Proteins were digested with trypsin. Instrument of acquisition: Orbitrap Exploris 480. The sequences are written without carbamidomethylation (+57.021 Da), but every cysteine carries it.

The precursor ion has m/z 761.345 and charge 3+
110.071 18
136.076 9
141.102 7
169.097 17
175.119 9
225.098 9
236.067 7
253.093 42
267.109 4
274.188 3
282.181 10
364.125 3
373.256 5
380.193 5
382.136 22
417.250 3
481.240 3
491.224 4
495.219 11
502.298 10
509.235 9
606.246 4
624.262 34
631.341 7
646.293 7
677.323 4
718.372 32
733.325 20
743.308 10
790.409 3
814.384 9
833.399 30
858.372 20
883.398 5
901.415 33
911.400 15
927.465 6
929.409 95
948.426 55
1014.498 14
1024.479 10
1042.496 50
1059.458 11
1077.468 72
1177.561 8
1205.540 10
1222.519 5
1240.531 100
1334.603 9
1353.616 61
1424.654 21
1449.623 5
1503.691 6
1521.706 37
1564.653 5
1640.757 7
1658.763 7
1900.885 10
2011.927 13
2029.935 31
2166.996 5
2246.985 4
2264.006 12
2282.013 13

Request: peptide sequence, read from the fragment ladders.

Converting the precursor at m/z 761.345 (3+) to neutral mass gives 2281.013 Da.

y series (read from the C-terminus; start 19.018, water plus a proton):
y1 175.119: +156.101 = R
y2 274.188: +99.069 = V
y3 373.256: +99.068 = V
y4 502.298: +129.042 = E
y5 631.341: +129.043 = E
y6 718.372: +87.031 = S
y7 833.399: +115.027 = D
y8 948.426: +115.027 = D
y9 1077.468: +129.042 = E
y10 1240.531: +163.063 = Y
y11 1353.616: +113.085 = L/I
y12 1424.654: +71.038 = A
y13 1521.706: +97.052 = P
y14 1658.763: +137.057 = H
y16 1900.885: +242.122 = a gap, perhaps E + L/I, or K + N
y17 2029.935: +129.050 = E
y18 2166.996: +137.061 = H
Step from the last y ion to MH+: 115.02 = D

b ions, from the N-terminus, starting at a proton (1.007):
b2 253.093: +252.086 = a gap, perhaps D + H
b3 382.136: +129.043 = E
b4 495.219: +113.083 = L/I
b5 624.262: +129.043 = E
b7 858.372: +234.110 = a gap, perhaps A + Y, or F + S, or H + P
b8 929.409: +71.037 = A
b9 1042.496: +113.087 = L/I
b11 1334.603: +292.107 = a gap, perhaps E + Y
b12 1449.623: +115.020 = D
b13 1564.653: +115.030 = D

For the matched peptide, DHEIEHPALYEDDSEEVVR, the calculated mass is 2281.013 Da. The mass differences alone cannot distinguish L from I.

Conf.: very strong
Ion assignments: 175.119 (y1 +R); 274.188 (y2 +V); 373.256 (y3 +V); 502.298 (y4 +E); 631.341 (y5 +E); 718.372 (y6 +S); 833.399 (y7 +D); 948.426 (y8 +D); 1077.468 (y9 +E); 1240.531 (y10 +Y); 1353.616 (y11 +L); 1424.654 (y12 +A); 1521.706 (y13 +P); 1658.763 (y14 +H); 1900.885 (y16 +IE); 2029.935 (y17 +E); 2166.996 (y18 +H); 253.093 (b2 +DH); 382.136 (b3 +E); 495.219 (b4 +I); 624.262 (b5 +E); 858.372 (b7 +HP); 929.409 (b8 +A); 1042.496 (b9 +L); 1334.603 (b11 +YE); 1449.623 (b12 +D); 1564.653 (b13 +D); 1059.458 (y9-18); 1222.519 (y10-18); 1503.691 (y13-18); 1640.757 (y14-18); 2011.927 (y17-18); 364.125 (b3-18); 606.246 (b5-18); 743.308 (b6-18); 911.400 (b8-18); 1024.479 (b9-18); 225.098 (a2); 901.415 (a8); 1014.498 (a9); 2282.013 (precursor); 141.102 (int. PA-28); 169.097 (int. PA); 267.109 (int. HE); 282.181 (int. PAL); 380.193 (int. HEI); 509.235 (int. HEIE); 110.071 (H immonium); 136.076 (Y immonium)